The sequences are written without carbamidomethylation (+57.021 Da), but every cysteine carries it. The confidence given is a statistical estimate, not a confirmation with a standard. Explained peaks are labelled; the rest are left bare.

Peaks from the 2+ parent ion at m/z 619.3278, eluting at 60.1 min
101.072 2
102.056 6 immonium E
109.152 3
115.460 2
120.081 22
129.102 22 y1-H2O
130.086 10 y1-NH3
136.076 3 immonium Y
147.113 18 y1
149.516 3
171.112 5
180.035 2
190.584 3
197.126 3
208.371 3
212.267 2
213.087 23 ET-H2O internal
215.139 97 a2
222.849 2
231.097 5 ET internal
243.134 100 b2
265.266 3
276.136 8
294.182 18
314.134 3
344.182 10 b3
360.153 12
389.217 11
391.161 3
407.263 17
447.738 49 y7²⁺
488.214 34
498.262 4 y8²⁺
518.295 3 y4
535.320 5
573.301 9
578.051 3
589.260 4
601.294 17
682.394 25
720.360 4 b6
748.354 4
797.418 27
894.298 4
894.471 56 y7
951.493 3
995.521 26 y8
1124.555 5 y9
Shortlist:
1) LETRGYNEKK (prob. 0.90)
Error: -4.2 ppm; Backbone bonds with an ion: 5 of 9; Protein: Adenylate kinase isoenzyme 6 (AK6, Q9Y3D8); Residues: 106-115; Species: Homo sapiens

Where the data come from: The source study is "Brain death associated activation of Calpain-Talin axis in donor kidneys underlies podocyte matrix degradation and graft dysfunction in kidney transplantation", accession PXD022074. Species: Homo sapiens. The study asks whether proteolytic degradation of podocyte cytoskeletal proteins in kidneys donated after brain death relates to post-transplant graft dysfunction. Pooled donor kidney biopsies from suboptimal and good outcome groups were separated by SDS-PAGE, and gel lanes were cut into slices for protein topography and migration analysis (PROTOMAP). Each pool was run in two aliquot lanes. Sample conditions: run type: fraction series; material: kidney cortex biopsy, pooled; fraction: gel slice 11. The proteins were cleaved with trypsin. Spectra were acquired on Q Exactive HF.